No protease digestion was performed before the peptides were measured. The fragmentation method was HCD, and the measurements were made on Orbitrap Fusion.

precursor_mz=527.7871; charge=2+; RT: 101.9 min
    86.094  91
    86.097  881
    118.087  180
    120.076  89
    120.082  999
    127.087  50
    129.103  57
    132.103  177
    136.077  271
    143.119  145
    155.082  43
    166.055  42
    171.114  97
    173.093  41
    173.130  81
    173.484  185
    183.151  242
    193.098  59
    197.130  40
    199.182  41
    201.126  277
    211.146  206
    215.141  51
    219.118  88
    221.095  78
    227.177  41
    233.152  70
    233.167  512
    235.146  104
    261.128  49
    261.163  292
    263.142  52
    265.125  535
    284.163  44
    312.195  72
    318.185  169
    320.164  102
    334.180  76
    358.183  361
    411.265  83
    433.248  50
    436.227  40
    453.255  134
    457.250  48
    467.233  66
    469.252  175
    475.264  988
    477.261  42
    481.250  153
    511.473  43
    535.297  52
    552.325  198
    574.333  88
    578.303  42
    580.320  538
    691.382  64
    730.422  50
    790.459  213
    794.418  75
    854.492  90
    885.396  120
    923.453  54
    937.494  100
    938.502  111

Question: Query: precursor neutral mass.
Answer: The expression (m/z − 1.00728) × 2 evaluates to 1053.560 Da.

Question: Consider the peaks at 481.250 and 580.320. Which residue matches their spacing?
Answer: Spacing 99.070 -> valine (V), residue mass 99.068.

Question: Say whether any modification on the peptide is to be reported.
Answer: Yes, it bears oxidation on M8.

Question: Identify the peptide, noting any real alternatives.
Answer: FLGYVPIM(+15.99)V 99%

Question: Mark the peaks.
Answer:
| m/z | ion |
|---|---|
| 118.087 | y1 |
| 265.125 | y2 |
| 475.264 | y4 |
| 574.333 | y5 |
| 794.418 | y7 |
| 261.163 | b2 |
| 318.185 | b3 |
| 481.250 | b4 |
| 580.320 | b5 |
| 790.459 | b7 |
| 937.494 | b8 |
| 201.126 | y2-CH4SO |
| 411.265 | y4-CH4SO |
| 457.250 | y4-H2O |
| 730.422 | y7-CH4SO |
| 233.167 | a2 |
| 453.255 | a4 |
| 552.325 | a5 |
| 143.119 | internal LG-CO |
| 171.114 | internal LG |
| 183.151 | internal PI-CO |
| 193.098 | internal GY-CO |
| 197.130 | internal VP |
| 211.146 | internal PI |
| 221.095 | internal GY |
| 235.146 | internal YV-CO |
| 261.128 | internal IM(+15.99) |
| 263.142 | internal YV |
| 320.164 | internal GYV |
| 334.180 | internal LGY |
| 358.183 | internal PIM(+15.99) |
| 433.248 | internal LGYV |
| 86.097 | imm. L/I |
| 120.082 | imm. F |
| 136.077 | imm. Y |
| 938.502 | b8 iso1 |

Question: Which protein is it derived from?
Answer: DNA-directed RNA polymerase I subunit RPA2 (POLR1B, Q9H9Y6), residues 133 to 141.